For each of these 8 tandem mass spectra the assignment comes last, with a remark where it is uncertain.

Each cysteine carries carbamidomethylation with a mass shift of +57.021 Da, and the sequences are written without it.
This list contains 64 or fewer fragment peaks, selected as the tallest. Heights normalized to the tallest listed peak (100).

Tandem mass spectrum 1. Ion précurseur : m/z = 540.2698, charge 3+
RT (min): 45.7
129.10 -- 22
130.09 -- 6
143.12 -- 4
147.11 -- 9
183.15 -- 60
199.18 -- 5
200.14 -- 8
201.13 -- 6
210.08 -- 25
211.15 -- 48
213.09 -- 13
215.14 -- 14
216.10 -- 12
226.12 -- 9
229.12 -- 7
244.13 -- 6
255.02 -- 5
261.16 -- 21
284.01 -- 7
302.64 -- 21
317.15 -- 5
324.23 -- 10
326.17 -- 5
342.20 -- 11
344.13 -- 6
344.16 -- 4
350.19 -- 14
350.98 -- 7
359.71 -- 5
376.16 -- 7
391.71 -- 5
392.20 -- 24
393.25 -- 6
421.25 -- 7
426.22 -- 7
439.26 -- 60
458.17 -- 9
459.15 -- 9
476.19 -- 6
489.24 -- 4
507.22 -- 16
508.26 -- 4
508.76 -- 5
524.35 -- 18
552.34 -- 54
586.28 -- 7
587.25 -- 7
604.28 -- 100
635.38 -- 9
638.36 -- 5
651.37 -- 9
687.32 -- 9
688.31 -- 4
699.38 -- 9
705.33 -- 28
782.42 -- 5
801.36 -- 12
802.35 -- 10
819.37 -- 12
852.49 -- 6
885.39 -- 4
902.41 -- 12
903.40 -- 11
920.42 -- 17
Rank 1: PLIDLM[Oxidation]TNTPDMNK
Confidence: almost certain
Peak annotations:
604.28,y5+
183.15,a2+
439.26,b4+
552.34,b5+
211.15,b2+
705.33,y6+
392.20,y3+
129.10,y1-H2O+
261.16,y2+
302.64,y5++
524.35,a5+
920.42,y8+
507.22,y4+
213.09,int PD
902.41,y8-H2O+
216.10,int TN
819.37,y7+
801.36,y7-H2O+
903.40,y8-NH3+
342.20,int LID
324.23,b3+
802.35,y7-NH3+
458.17,int PDMN
699.38,b6+
687.32,y6-H2O+
635.38,b6-CH4SO+
147.11,y1+
376.16,int DLM[Oxidation]
587.25,y5-NH3+
421.25,b4-H2O+
229.12,int ID
244.13,y2-NH3+
201.13,int ID-CO
344.13,int PDM
130.09,y1-NH3+
782.42,b7-H2O+
317.15,int TNT
489.24,int IDLM[Oxidation]
344.16,y6-H2O++

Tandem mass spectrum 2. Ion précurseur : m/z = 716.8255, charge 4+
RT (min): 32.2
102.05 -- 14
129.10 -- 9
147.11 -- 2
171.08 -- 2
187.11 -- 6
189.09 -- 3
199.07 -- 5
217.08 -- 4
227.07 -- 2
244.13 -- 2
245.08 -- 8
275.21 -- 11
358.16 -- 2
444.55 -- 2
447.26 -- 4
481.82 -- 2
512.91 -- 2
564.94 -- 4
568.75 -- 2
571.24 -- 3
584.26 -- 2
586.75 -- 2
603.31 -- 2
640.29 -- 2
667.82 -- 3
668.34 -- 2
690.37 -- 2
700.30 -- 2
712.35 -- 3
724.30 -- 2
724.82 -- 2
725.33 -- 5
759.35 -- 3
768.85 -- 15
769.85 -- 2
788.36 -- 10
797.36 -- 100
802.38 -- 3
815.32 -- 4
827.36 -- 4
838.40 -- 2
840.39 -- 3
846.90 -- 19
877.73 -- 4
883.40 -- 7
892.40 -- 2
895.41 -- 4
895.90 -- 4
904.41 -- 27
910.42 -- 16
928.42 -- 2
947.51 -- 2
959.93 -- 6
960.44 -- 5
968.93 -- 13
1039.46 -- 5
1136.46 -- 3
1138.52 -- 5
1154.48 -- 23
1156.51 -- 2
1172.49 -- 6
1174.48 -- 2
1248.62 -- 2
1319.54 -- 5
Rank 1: ESEDKPEIEDVGSDEEEEKKDGDKK
Confidence: almost certain
Peak annotations:
797.36,y14++
904.41,y16++
1154.48,b10-H2O+
846.90,y15++
910.42,b8-H2O+
768.85,y13++
102.05,a1+
968.93,y17++
275.21,y2+
788.36,y14-H2O++
129.10,y1-H2O+
245.08,int ED
883.40,y23+++
959.93,y17-H2O++
1172.49,b10+
187.11,y3-NH3++
725.33,y12++
1138.52,y20++
199.07,b2-H2O+
1039.46,b9-H2O+
564.94,y15+++
895.90,y16-NH3++
217.08,b2+
447.26,y4+
895.41,y16-H2O++
667.82,y11++
189.09,a2+
571.24,b5-H2O+
840.39,y22+++
759.35,y20+++
244.13,int DK
928.42,b8+
512.91,y13+++
227.07,int ED-H2O
586.75,b10++
147.11,y1+
358.16,int IED
947.51,y8+
603.31,y10++
690.37,y6+

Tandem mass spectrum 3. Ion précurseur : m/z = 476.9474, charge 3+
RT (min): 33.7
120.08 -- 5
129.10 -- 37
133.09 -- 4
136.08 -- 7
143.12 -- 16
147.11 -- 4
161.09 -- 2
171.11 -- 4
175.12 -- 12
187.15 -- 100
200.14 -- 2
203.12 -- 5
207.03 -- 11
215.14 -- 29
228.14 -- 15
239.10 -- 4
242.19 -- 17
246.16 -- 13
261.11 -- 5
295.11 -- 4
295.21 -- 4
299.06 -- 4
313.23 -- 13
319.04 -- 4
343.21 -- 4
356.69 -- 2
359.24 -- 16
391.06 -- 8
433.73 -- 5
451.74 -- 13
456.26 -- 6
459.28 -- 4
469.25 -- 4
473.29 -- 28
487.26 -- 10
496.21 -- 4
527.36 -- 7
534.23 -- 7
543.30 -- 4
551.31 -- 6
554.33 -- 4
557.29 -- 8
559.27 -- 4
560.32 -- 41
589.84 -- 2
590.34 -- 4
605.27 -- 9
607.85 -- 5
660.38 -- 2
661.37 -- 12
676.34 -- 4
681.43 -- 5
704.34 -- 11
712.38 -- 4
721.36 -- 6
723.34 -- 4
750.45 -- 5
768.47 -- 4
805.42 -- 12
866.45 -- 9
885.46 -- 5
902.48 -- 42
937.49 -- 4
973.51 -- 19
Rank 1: TLLKAPGSTSNLAR
Confidence: almost certain
Peak annotations:
187.15,a2+
902.48,y9+
560.32,y5+
215.14,b2+
473.29,y4+
973.51,y10+
242.19,int LK
359.24,y3+
228.14,int NL
246.16,y2+
451.74,y9++
313.23,int LKA
661.37,y6+
175.12,y1+
805.42,y8+
487.26,y10++
527.36,b5+
551.31,y11++
456.26,y4-NH3+
607.85,y12++
681.43,b7+
750.45,b8-H2O+
768.47,b8+
200.14,int KA

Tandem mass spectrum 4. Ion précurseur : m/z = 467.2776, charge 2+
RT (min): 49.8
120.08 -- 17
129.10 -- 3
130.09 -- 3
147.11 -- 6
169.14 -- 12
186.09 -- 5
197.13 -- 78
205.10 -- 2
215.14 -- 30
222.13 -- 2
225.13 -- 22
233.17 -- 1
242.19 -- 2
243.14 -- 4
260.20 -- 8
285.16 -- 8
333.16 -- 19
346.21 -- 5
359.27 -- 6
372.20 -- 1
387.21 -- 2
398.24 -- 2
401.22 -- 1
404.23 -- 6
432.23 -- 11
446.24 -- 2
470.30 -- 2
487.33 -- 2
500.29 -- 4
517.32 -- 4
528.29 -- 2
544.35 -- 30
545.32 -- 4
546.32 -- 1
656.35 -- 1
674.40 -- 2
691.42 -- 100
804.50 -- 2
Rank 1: [Acetyl]-SLFGQVLK
Confidence: almost certain
Peak annotations:
691.42,y6+
544.35,y5+
215.14,a2+
225.13,b2-H2O+
333.16,int FGQ
120.08,Imm-F
432.23,int FGQV
260.20,y2+
285.16,int GQV
359.27,y3+
147.11,y1+
346.21,y6++
186.09,int GQ
243.14,b2+
130.09,y1-NH3+
129.10,y1-H2O+
446.24,int LFGQ
487.33,y4+
398.24,int GQVL
205.10,int FG
804.50,y7+
470.30,y4-NH3+
242.19,y2-H2O+
674.40,y6-NH3+
372.20,b3-H2O+
656.35,b6-H2O+

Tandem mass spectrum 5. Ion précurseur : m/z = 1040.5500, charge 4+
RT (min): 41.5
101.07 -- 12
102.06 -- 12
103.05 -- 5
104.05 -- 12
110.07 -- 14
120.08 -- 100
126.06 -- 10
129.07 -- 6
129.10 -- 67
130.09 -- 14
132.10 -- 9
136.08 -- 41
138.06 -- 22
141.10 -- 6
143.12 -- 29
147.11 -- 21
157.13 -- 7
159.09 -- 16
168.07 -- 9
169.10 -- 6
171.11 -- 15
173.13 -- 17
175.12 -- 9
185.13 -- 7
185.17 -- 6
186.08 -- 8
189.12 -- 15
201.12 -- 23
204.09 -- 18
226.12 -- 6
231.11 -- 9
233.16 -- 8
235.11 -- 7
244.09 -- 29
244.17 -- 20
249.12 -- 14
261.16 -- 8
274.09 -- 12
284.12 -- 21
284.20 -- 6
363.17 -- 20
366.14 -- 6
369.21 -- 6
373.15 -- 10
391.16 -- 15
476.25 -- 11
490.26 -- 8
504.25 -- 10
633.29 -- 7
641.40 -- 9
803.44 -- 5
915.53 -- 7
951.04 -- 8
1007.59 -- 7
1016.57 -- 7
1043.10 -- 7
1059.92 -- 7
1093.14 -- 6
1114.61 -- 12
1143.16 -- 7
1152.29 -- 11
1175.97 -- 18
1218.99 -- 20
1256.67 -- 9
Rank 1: AGDFLEANYMNLQRSYTVAIAGYALAQMGRLKGPLLNK at M+1
Confidence: more likely than not
Could also be: AGDFLEAN[Deamidated]YMNLQRSYTVAIAGYALAQMGRLKGPLLNK (less likely); AGDFLEANYMN[Deamidated]LQRSYTVAIAGYALAQMGRLKGPLLNK (less likely)
Peak annotations (top candidate):
120.08,Imm-F
129.10,y1-H2O+
136.08,Imm-Y
143.12,int VA-CO
244.09,b3+
201.12,int TV
147.11,y1+
363.17,a4+
244.17,y4++
1218.99,y33+++
1175.97,y32+++
173.13,int TV-CO
171.11,int VA
391.16,b4+
130.09,y1-NH3+
102.06,Imm-E
101.07,a2+
104.05,Imm-M
476.25,a5+
1152.29,y31+++
504.25,b5+
373.15,b4-H2O+
1256.67,y34+++
641.40,y6+
261.16,y2+
951.04,y18++
915.53,y17++
1059.92,y29+++
633.29,b6+
185.13,int AI
1043.10,y20++
235.11,int YA
1143.16,y22++
157.13,int AI-CO
1007.59,y19++
129.07,b2+
284.20,int VAI

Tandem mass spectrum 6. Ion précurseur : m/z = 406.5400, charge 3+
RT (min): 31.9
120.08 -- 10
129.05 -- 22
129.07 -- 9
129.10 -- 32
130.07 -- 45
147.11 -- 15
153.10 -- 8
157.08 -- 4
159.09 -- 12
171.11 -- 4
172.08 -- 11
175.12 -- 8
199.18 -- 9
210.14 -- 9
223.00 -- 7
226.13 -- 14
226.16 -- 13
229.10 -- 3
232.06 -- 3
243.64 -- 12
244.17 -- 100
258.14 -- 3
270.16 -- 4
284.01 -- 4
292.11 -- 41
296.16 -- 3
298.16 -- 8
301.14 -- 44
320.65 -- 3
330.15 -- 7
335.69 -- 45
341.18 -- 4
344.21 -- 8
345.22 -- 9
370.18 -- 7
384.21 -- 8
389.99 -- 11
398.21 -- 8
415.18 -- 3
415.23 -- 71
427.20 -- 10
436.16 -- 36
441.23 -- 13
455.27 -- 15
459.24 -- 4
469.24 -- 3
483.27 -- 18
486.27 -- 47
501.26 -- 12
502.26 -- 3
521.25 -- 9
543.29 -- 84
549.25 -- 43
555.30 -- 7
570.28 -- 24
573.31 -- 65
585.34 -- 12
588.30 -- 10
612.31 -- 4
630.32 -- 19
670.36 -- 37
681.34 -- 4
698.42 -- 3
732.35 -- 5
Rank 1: KWWSSGAGNPK
Confidence: highly likely
Peak annotations:
244.17,y2+
543.29,y6+
415.23,y4+
486.27,y5+
129.10,y1-H2O+
570.28,b4-H2O+
630.32,y7+
147.11,y1+
226.16,y2-H2O+
243.64,y5++
159.09,Imm-W
501.26,b3+
588.30,b4+
298.16,b2-NH3+
398.21,y4-NH3+
732.35,b6+
341.18,y3-NH3+
612.31,y7-H2O+
469.24,y5-NH3+

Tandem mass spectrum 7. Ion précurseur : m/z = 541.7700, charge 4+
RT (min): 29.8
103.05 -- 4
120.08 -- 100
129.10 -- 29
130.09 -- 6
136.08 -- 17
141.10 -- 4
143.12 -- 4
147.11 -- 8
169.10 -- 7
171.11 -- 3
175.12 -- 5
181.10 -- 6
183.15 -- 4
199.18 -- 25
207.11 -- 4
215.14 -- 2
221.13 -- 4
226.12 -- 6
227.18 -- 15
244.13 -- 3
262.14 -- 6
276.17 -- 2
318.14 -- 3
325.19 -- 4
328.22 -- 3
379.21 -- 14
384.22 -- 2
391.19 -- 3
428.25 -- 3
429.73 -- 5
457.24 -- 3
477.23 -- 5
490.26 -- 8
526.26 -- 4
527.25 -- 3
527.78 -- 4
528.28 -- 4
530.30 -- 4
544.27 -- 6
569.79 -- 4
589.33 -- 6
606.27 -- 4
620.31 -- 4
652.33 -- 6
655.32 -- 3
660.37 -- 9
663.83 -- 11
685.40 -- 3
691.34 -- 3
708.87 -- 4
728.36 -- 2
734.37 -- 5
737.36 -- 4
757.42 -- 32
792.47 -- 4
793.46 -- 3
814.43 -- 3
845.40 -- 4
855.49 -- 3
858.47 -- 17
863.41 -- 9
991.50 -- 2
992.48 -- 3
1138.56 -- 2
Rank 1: DKVNSFFSTFKEKESQDK
Confidence: almost certain
Peak annotations:
120.08,Imm-F
129.10,y1-H2O+
663.83,y11++
863.41,y7+
147.11,y1+
130.09,y1-NH3+
544.27,b5+
226.12,b2-H2O+
262.14,y2+
477.23,y4+
734.37,y6+
606.27,y5+
526.26,b5-H2O+
845.40,y7-H2O+
569.79,y9++
325.19,b3-H2O+
620.31,y10++
737.36,y12++
655.32,y11-NH3++
691.34,b6+
527.25,b5-NH3+
244.13,b2+
457.24,b4+
1138.56,y9+
991.50,y8+
728.36,y12-H2O++
276.17,int FK

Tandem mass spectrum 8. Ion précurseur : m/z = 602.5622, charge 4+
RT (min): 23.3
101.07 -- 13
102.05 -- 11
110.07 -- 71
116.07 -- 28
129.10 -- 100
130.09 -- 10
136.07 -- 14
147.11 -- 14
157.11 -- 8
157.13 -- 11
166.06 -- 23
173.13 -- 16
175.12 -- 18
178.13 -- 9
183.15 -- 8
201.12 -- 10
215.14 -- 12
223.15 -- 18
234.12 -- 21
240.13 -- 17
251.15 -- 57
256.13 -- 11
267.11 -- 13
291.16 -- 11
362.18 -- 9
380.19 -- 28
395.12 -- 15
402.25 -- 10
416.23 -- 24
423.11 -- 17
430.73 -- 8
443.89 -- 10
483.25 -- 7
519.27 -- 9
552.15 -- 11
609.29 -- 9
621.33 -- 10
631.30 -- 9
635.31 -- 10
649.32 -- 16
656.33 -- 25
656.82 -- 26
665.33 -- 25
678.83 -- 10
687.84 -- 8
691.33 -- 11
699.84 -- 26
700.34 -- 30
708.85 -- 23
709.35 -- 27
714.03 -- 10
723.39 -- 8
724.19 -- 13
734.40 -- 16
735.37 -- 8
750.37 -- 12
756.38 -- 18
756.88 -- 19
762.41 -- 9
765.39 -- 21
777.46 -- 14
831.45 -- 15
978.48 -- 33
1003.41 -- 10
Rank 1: LHELQEKLSPLGEEMRDRAR
Confidence: highly likely
Peak annotations:
110.07,Imm-H
251.15,b2+
700.34,y12-NH3++
380.19,b3+
709.35,y12++ isotope
656.82,y11-NH3++
699.84,y12-H2O++
656.33,y11-H2O++
665.33,y11++
708.85,y12++
765.39,y13++
756.88,y13-NH3++
175.12,y1+
756.38,y13-H2O++
223.15,a2+
173.13,int LS-CO
101.07,Imm-Q
267.11,int HE
750.37,b6+
102.05,Imm-E
443.89,y11+++
621.33,b5+
402.25,y3+
201.12,int LS
362.18,b3-H2O+
430.73,b7-H2O++
157.11,y1-H2O+

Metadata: Organism of origin: Homo sapiens. Digestion of the proteins employed trypsin. Fragmentation technique: HCD.